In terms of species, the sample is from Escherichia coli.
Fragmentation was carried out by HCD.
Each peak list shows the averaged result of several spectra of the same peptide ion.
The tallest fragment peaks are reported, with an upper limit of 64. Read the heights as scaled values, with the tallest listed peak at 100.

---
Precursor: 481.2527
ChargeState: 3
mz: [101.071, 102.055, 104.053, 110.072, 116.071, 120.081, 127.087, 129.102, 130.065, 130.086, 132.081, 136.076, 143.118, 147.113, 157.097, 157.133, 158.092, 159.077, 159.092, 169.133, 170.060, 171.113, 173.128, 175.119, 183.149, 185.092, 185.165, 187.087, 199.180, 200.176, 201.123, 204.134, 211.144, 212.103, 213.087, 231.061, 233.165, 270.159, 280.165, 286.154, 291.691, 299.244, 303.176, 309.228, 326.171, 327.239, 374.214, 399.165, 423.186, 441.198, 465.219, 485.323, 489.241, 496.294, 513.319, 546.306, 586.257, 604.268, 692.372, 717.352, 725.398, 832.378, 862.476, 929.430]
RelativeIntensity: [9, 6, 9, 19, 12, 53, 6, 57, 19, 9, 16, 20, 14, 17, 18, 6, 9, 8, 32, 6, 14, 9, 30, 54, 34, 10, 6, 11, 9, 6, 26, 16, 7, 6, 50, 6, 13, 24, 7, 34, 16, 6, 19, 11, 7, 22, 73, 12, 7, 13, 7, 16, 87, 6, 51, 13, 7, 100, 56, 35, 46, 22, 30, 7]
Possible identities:
1. KVVWPDLDDAQR	0.99
Modifications: none
Formula: C64H100N18O20
Calculated mass: 1440.7361 Da
Intensity explained: 55%
Cleavages seen: 9 of 11
Protein: Peptidase B (pepB, P37095)
Taxon: Escherichia coli
Peaks accounted for: imm. Q = 101.071, y1-NH3 = 158.092, imm. W = 159.092, y1 = 175.119, internal-PD-CO = 185.092, a2 = 200.176, b2-NH3 = 211.144, internal-PD = 213.087, internal-DD = 231.061, y2-NH3 = 286.154, a3 = 299.244, y2 = 303.176, b3-H2O = 309.228, internal-PDL = 326.171, b3 = 327.239, y3 = 374.214, internal-WPD = 399.165, internal-PDLD = 441.198, y8++ = 465.219, a4 = 485.323, y4 = 489.241, b4-NH3 = 496.294, b4 = 513.319, y5-H2O = 586.257, y5 = 604.268, y6 = 717.352, b6 = 725.398, y7 = 832.378, y8 = 929.430